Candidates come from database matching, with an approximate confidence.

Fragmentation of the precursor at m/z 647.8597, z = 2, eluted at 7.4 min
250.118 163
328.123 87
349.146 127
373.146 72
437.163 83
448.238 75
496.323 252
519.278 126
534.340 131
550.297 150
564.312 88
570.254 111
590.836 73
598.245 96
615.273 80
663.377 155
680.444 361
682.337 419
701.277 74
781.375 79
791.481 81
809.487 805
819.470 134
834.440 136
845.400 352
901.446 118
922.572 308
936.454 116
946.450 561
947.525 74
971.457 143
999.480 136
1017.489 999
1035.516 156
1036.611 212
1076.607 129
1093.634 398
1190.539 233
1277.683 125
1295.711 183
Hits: {"[+57.0215]-GSGNLEAIHVIK": "75%"}
Measured neutral mass: 1293.705 Da
Identified fragments:
- b4, 373.146
- y4, 496.323
- y11++, 590.836
- b6-NH3, 598.245
- b6, 615.273
- y6, 680.444
- b8-H2O, 781.375
- y7-H2O, 791.481
- y7, 809.487
- y8, 922.572
- b9, 936.454
- b10, 1035.516
- y9, 1036.611
- y10-NH3, 1076.607
- y10, 1093.634

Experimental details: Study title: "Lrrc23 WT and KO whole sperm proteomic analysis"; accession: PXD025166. The sample was prepared from Mus musculus. The protein sample was treated with trypsin for digestion. The mass spectrometer used for acquisition was timsTOF Pro.